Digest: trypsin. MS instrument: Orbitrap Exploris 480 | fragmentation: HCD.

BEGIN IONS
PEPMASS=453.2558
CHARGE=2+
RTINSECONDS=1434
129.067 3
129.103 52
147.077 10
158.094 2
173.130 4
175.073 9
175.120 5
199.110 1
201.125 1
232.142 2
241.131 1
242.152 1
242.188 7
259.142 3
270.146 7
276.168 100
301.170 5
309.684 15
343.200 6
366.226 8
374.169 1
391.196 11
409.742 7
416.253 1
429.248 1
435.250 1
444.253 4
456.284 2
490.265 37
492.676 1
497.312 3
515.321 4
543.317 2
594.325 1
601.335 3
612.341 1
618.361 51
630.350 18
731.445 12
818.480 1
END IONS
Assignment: SSIKVDTR
Estimated confidence: 99%
PTMs: none
Elemental formula: C37H68N12O14
Cleavages seen: 7 of 7
Termini: one end was not made by the enzyme
Peak identities: [(175.120, "y1"), (276.168, "y2"), (391.196, "y3"), (490.265, "y4"), (618.361, "y5"), (309.684, "y5(2+)"), (731.445, "y6"), (366.226, "y6(2+)"), (818.480, "y7"), (409.742, "y7(2+)"), (175.073, "b2"), (416.253, "b4"), (515.321, "b5"), (630.350, "b6"), (158.094, "y1-17"), (259.142, "y2-17"), (374.169, "y3-17"), (601.335, "y5-17"), (301.170, "y5-17(2+)"), (270.146, "b3-18"), (497.312, "b5-18"), (612.341, "b6-18"), (147.077, "a2"), (444.253, "prec-18(2+)"), (173.130, "internal SI-28"), (201.125, "internal SI"), (242.188, "internal IK"), (343.200, "internal KVD"), (456.284, "internal IKVD")]